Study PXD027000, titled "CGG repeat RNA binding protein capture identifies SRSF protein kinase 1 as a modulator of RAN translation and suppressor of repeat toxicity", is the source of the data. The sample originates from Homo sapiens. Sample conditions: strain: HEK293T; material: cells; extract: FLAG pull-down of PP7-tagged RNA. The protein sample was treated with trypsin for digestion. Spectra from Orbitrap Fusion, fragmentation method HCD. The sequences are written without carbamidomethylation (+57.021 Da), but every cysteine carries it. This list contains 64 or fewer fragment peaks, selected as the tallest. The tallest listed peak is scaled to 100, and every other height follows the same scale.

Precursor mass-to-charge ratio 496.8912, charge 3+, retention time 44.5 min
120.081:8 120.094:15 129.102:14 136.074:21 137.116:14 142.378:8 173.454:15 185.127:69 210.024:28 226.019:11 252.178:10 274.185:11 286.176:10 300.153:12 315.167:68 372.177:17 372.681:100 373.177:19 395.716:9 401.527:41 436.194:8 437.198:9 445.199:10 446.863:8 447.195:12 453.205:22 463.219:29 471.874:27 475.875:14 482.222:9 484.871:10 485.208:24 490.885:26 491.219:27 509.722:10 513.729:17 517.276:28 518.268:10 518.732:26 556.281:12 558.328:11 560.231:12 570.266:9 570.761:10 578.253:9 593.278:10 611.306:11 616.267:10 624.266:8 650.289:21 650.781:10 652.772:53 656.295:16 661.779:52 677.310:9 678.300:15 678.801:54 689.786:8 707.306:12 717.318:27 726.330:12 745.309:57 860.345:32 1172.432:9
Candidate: GGGDR[Label:13C(6)15N(4)]YEDR[Label:13C(6)15N(4)]YDR[Label:13C(6)15N(4)] - very strong
Modified residues: a heavy SILAC label on R5, a heavy SILAC label on R9 and a heavy SILAC label on R12
Formula: C41[13C]18H87N9[15N]12O23
Theoretical neutral mass: 1487.6532 Da
Explained intensity: 58%
Cleavages seen: 7 of 11
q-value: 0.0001
Observed mass: 1487.652 Da
Order not shown by the fragments: G1-R5
Annotated peaks: imm. Y (136.074), y1 (185.127), y2 (300.153), y4++ (315.167), y5++ (372.681), y6++ (437.198), y3-H2O (445.199), b5 (453.205), y3 (463.219), parent-H2O+++ (490.885), parent-NH3+++ (491.219), y7-H2O++ (509.722), b9++ (513.729), y7++ (518.732), int. DR[Label:13C(6)15N(4)]YD (560.231), y8-NH3++ (593.278), y4-H2O (611.306), b6 (616.267), y9-H2O++ (650.289), y9-NH3++ (650.781), b11++ (652.772), y10-H2O++ (678.801), y11-H2O++ (707.306), a7 (717.318), y5-H2O (726.330), b7 (745.309), b8 (860.345)